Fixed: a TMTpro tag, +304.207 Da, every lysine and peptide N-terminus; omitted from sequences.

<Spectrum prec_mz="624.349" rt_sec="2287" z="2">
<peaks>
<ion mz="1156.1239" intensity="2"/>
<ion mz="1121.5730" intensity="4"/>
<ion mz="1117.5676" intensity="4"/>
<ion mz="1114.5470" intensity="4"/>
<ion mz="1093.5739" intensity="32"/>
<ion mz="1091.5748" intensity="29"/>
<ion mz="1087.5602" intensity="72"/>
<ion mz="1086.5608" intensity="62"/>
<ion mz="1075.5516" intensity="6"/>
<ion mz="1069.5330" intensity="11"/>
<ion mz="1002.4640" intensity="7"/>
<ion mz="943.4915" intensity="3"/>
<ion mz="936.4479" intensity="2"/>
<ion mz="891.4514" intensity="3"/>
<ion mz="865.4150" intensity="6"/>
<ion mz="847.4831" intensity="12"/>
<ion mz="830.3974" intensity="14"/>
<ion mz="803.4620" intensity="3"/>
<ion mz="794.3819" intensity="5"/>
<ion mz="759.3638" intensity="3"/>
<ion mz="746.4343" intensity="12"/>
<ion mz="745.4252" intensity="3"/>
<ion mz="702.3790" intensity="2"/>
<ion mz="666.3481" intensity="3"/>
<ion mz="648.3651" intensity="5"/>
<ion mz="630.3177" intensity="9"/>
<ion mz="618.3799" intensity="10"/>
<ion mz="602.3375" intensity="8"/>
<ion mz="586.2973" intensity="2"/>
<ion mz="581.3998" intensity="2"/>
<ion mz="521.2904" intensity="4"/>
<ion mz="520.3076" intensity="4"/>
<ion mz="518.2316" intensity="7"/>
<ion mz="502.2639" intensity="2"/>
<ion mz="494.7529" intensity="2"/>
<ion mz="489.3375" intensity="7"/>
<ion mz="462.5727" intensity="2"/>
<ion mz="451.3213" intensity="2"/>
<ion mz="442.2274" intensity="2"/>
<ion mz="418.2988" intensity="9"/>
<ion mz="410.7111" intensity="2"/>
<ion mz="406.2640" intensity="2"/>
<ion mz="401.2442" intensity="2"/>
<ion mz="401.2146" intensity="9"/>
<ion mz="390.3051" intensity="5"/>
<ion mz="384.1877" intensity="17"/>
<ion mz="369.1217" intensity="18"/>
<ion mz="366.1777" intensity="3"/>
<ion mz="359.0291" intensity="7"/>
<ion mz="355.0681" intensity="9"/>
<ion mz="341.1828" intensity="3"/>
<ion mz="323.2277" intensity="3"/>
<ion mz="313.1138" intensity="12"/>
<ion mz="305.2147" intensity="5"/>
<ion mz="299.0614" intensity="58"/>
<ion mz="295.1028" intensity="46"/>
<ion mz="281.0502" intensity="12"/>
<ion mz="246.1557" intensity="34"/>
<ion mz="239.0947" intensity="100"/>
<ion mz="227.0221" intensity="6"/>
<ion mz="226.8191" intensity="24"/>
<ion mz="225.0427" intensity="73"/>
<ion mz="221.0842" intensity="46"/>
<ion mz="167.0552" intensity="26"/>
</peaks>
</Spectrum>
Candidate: LAEQTPER
Confidence: highly likely, 90%
Not ruled out: none in contention
Modifications: only the fixed ones
Formula: C47[13C]7H91N13[15N]2O18
Backbone bonds with an ion: 5 of 7
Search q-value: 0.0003
From protein: FusA/NodT family protein (Bd0707, Q6MPY1)
Residues: 246-253
Observed mass: 1246.683 Da
Assigned peaks: 401.21 = y3 +PER | 502.26 = y4 +T | 630.32 = y5 +Q | 759.36 = y6 +E | 830.40 = y7 +A | 418.30 = b1 +L | 489.34 = b2 +A | 618.38 = b3 +E | 746.43 = b4 +Q | 847.48 = b5 +T | 384.19 = y3-NH3 | 390.31 = a1 | 305.21 = intact tag
Probable second peptide in the scan: TDAQNTAAYIGNGDR/3 at m/z 624.31, with 518.23 = y5 | 521.29 = b2 | 794.38 = y7 | 865.42 = y8 | 936.45 = y9

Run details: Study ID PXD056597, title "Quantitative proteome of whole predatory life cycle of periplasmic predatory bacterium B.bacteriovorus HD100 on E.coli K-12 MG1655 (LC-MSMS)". The origin of the sample is Bdellovibrio bacteriovorus HD100. Sample conditions: strain: HD100 and K-12 MG1655; material: cell pellet; genotype: wild type; medium: Ca/HEPES buffer. Proteolysis: trypsin. Measurements were performed with Orbitrap Fusion Lumos as the instrument.